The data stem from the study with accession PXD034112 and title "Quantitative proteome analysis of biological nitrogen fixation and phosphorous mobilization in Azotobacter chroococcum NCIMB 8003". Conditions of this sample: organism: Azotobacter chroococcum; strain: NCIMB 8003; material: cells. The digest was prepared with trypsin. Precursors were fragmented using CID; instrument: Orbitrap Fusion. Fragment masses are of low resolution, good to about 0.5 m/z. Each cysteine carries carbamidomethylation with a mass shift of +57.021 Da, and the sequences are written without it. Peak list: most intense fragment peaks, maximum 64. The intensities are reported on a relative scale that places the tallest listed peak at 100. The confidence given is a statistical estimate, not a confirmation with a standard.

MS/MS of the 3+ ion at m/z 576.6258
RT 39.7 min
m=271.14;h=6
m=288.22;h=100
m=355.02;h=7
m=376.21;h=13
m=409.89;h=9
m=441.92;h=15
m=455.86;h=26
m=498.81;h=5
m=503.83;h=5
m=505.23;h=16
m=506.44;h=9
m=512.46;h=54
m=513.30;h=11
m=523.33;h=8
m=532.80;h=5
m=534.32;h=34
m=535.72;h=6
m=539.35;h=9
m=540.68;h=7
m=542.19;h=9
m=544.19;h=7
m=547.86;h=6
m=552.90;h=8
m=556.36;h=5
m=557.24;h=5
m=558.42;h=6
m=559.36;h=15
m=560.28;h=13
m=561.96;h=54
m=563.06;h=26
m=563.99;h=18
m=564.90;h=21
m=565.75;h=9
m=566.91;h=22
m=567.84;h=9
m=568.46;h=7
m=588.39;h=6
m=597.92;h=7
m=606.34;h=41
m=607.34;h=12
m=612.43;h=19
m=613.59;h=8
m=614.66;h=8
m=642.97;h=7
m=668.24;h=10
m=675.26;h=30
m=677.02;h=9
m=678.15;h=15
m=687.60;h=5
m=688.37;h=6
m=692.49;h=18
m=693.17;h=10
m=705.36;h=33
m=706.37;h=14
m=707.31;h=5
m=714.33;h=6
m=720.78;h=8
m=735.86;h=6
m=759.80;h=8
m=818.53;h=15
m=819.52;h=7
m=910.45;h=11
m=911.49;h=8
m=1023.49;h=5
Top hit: THLSDCPVLVTESNR - 0.99
PTMs: only the fixed ones
Elemental formula: C71H118N22O26S
Monoisotopic mass: 1726.8308 Da
Error: +14.3 ppm
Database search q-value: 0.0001
Peaks accounted for: 376.21 y3, 505.23 y4, 606.34 y5, 705.36 y6, 818.53 y7, 409.89 y7^2, 714.33 b6, 910.45 b8, 455.86 b8^2, 1023.49 b9, 512.46 b9^2, 561.96 b10^2, 612.43 b11^2, 677.02 b12^2, 271.14 y2-H2O, 688.37 y6-NH3, 498.81 y9-H2O^2, 552.90 b10-H2O^2, 607.34 y5+i, 706.37 y6+i, 819.52 y7+i, 911.49 b8+i